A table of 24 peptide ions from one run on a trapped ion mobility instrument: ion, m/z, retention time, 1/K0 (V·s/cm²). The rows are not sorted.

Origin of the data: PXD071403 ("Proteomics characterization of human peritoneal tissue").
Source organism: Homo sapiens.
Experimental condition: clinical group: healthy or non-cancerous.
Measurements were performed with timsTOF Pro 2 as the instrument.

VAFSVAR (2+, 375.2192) RT 24.5 min; 1/K0 = 0.742
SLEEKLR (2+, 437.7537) RT 26.6 min; 1/K0 = 0.801
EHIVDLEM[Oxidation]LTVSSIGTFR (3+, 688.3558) RT 73.7 min; 1/K0 = 0.972
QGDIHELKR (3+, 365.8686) RT 6.5 min; 1/K0 = 0.715
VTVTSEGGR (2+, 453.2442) RT 7.7 min; 1/K0 = 0.792
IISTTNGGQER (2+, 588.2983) RT 9.1 min; 1/K0 = 0.878
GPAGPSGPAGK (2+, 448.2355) RT 5.5 min; 1/K0 = 0.789
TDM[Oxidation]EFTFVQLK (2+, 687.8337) RT 61.3 min; 1/K0 = 0.987
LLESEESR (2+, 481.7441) RT 12.5 min; 1/K0 = 0.830
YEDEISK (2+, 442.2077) RT 11.8 min; 1/K0 = 0.813
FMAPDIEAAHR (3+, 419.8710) RT 32.5 min; 1/K0 = 0.769
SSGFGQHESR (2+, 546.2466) RT 4.9 min; 1/K0 = 0.875
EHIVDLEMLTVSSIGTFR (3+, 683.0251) RT 77.5 min; 1/K0 = 0.892
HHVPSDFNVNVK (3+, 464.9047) RT 20.3 min; 1/K0 = 0.764
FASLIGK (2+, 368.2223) RT 33.3 min; 1/K0 = 0.732
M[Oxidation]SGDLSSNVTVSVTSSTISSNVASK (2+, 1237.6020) RT 51.3 min; 1/K0 = 1.323
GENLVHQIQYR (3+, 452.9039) RT 28.5 min; 1/K0 = 0.740
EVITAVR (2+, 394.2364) RT 17.2 min; 1/K0 = 0.749
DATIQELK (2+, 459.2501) RT 24.2 min; 1/K0 = 0.800
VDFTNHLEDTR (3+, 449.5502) RT 30.2 min; 1/K0 = 0.786
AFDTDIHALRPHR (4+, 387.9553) RT 25.8 min; 1/K0 = 0.748
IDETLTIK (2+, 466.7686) RT 44.0 min; 1/K0 = 0.801
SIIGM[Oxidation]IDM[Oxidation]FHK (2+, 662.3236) RT 50.2 min; 1/K0 = 0.975
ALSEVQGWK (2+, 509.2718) RT 32.9 min; 1/K0 = 0.815